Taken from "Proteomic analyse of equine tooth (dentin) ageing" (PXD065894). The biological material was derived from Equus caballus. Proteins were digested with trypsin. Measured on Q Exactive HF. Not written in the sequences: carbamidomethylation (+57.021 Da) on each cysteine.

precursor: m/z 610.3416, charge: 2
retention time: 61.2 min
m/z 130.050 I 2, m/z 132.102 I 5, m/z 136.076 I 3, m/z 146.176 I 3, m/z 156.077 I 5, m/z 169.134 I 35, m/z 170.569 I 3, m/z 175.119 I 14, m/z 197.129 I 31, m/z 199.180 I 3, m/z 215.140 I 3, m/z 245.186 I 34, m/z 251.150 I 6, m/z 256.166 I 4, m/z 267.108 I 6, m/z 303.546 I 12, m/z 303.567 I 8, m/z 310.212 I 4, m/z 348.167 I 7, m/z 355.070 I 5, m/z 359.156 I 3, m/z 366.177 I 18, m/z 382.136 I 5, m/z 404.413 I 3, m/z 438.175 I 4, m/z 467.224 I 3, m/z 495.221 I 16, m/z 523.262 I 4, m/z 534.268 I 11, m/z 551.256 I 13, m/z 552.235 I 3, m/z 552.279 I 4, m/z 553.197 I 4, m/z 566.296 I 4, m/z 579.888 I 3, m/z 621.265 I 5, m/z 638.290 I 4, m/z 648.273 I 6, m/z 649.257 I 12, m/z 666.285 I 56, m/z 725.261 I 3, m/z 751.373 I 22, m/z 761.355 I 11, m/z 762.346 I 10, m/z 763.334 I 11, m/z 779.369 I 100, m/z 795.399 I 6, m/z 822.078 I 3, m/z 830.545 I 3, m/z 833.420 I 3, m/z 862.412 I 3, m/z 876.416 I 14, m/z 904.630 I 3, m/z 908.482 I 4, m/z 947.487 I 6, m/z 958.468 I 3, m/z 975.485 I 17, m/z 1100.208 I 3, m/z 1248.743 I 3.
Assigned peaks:
| m/z | ion |
|---|---|
| 132.102 | y1 |
| 245.186 | y2 |
| 366.177 | b3 |
| 495.221 | b4 |
| 666.285 | b6 |
| 779.369 | b7 |
| 876.416 | b8 |
| 975.485 | b9 |
| 348.167 | b3-H2O |
| 648.273 | b6-H2O |
| 649.257 | b6-NH3 |
| 761.355 | b7-H2O |
| 762.346 | b7-NH3 |
| 958.468 | b9-NH3 |
| 467.224 | a4 |
| 638.290 | a6 |
| 751.373 | a7 |
| 169.134 | PV-CO internal |
| 197.129 | PV internal |
| 267.108 | HE internal |
| 310.212 | LPV internal |
| 382.136 | DHE internal |
| 438.175 | HEGN internal |
Proposed sequence: IDHEGNLPVLL
Match confidence: 99%
Elemental formula: C55H90N14O17
Precursor mass error: +6.4 ppm
Intensity explained: 70%
Bond coverage: 7 of 10
Protein match: Serine protease HTRA1 (HTRA1, A0A3Q2H9Q8)
Location: 313-323
Measured neutral mass: 1218.669 Da
Order not fixed by the main ion series: I1-H3, G5-N6